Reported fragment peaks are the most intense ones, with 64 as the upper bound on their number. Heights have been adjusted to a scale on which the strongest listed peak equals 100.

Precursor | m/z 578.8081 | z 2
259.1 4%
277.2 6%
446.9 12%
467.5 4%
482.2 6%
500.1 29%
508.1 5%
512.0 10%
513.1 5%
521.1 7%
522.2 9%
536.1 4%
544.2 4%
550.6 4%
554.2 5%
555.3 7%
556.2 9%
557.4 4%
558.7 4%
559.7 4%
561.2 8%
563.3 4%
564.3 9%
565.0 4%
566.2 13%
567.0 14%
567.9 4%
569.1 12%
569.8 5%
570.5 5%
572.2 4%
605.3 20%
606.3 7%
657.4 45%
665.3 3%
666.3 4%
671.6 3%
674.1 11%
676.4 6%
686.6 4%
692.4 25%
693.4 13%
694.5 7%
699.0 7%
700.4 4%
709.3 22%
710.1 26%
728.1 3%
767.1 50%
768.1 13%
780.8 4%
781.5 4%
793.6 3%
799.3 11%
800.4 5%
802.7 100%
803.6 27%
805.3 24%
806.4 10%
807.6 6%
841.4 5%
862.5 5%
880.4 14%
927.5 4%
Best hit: LAESVPLAVEE
How sure: 90%
Competing matches: none in contention
Modified residues: none; Share of listed intensity explained: 26%; Backbone bonds with an ion: 4 of 10; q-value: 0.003
Assignments:
277.2  y2
446.9  y4
657.4  y6
500.1  b5
710.1  b7
781.5  b8
880.4  b9
482.2  b5-H2O
692.4  b7-H2O
862.5  b9-H2O
693.4  b7-H2O isotope

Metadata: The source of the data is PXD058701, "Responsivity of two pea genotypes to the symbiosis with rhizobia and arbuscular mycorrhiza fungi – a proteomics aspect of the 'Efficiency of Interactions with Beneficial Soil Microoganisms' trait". The sample derives from Lathyrus oleraceus. The sample: strain: k-3358 (low responsive); material: root; treatment: non-inoculated control; time: 4 weeks growth; medium: non-sterile soil. Digestion was done with trypsin. Instrument = LTQ Orbitrap; fragmentation = CID. Fragment m/z values are accurate only to about 0.5.